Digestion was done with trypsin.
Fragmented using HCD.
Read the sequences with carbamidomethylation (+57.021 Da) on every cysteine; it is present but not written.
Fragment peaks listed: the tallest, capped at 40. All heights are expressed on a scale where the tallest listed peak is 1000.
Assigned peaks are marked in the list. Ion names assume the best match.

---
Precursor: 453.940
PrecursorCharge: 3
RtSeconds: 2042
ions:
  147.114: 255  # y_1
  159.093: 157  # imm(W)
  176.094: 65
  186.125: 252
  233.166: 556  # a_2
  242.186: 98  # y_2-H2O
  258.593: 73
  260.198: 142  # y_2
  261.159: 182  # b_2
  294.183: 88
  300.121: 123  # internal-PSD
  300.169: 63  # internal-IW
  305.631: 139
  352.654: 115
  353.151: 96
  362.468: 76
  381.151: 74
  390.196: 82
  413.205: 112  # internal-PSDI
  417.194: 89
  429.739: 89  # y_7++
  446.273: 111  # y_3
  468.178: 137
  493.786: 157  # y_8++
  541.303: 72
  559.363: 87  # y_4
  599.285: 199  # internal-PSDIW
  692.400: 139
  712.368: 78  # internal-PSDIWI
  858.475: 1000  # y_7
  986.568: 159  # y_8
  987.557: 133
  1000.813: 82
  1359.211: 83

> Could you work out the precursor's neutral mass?
A neutral mass of 1358.798 Da follows from (m/z − 1.00728) × 3.

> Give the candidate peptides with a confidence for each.
IFIKPSDIWIK, probability 0.99

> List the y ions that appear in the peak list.
y1, y2, y3, y4, y7 and y8.

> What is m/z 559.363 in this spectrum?
m/z 559.363 = y_4; the last 4 residues (IWIK), charge 1+.

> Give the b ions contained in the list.
b2.